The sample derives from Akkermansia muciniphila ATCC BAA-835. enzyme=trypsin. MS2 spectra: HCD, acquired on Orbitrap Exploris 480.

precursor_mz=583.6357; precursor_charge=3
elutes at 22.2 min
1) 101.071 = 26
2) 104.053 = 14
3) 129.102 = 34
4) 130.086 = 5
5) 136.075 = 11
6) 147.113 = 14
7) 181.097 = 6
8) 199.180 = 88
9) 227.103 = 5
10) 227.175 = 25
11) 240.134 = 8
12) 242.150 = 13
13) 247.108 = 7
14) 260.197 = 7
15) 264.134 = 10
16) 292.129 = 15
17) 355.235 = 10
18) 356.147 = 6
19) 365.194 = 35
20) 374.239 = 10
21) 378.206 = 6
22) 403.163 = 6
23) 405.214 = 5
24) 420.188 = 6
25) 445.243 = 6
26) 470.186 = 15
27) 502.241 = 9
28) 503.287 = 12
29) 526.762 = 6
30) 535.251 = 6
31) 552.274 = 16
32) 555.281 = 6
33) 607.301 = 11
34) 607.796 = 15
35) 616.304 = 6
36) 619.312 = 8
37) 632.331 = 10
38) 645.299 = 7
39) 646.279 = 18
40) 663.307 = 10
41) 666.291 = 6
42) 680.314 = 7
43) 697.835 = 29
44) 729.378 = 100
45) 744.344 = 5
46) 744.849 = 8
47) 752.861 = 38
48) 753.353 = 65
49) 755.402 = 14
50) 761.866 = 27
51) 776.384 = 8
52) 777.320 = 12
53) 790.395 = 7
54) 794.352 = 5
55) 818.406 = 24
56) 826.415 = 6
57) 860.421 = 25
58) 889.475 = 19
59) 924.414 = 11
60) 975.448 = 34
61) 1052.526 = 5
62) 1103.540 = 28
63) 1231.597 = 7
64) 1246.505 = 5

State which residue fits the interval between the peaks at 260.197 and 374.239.
Between the peaks lies a gap of 114.042, matching asparagine (N), for which the residue mass is 114.043.

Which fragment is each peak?
101.071 (Q immonium), 104.053 (M immonium), 129.102 (y1-H2O), 130.086 (y1-NH3), 136.075 (Y immonium), 147.113 (y1), 199.180 (a2), 227.103 (PE internal), 227.175 (b2), 242.150 (LQ internal), 260.197 (y2), 264.134 (QY-CO internal), 292.129 (QY internal), 355.235 (b3), 356.147 (PEE internal), 365.194 (y6^2), 374.239 (y3), 405.214 (LQY internal), 420.188 (QYQ internal), 445.243 (b7^2), 470.186 (PEEN internal), 503.287 (y4), 535.251 (YQKD internal), 552.274 (y9^2), 607.301 (y10-H2O^2), 607.796 (y10-NH3^2), 616.304 (y10^2), 632.331 (y5), 697.835 (y11^2), 729.378 (y6), 752.861 (y12-H2O^2), 753.353 (y12-NH3^2), 761.866 (y12^2), 818.406 (y13^2), 860.421 (y7), 889.475 (b7), 975.448 (y8), 1103.540 (y9), 1231.597 (y10)

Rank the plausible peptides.
LLQYQKDMPEENIK, confident

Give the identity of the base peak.
m/z 729.378 is identified as y6, representing the last 6 residues (PEENIK), charge 1+.

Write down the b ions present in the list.
b2, b3 and b7.

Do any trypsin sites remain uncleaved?
1, located after K6.

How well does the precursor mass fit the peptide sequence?
The deviation from the calculated m/z of 583.6344 is +2.2 ppm.